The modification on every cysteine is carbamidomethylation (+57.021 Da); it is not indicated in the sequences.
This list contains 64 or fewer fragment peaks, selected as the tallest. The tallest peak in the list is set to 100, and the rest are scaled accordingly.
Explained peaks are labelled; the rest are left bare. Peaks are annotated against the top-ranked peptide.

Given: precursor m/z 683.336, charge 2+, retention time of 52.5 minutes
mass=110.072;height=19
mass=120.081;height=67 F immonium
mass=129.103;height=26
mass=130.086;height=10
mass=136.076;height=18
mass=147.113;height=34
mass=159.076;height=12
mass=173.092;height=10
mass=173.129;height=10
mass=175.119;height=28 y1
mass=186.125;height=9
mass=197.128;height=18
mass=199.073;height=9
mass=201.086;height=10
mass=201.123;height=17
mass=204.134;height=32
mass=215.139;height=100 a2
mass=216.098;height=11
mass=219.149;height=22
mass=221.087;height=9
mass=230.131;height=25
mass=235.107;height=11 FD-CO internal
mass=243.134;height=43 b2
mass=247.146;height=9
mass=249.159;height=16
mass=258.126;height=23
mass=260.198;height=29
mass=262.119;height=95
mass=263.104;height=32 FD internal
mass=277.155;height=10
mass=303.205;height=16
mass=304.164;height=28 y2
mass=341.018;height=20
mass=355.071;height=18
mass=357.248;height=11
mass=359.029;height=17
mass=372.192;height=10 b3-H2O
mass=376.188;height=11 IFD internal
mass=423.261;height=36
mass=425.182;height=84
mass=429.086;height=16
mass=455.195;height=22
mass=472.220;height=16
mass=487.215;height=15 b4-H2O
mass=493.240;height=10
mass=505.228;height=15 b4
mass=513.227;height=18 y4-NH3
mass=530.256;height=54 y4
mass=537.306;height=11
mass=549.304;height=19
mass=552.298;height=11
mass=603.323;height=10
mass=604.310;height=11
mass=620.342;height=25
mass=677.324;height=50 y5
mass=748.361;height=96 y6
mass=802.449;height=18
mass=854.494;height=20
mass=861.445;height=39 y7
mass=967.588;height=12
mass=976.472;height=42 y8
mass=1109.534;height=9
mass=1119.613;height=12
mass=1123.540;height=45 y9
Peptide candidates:
1) EIFDIAFPEER 99%
Modified residues: none | Formula: C63H92N14O20 | Calculated monoisotopic mass: 1364.6612 Da | Share of listed intensity explained: 44% | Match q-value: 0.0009 | Taxon: Bos taurus | Residues whose order the peaks leave open: E1-I2, P8-E9

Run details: Origin (species): Bos taurus. Conditions of this sample: strain: Holstein; material: rumen epithelium. Peptides were generated by digestion with trypsin. Instrument = Q Exactive HF; fragmentation = HCD.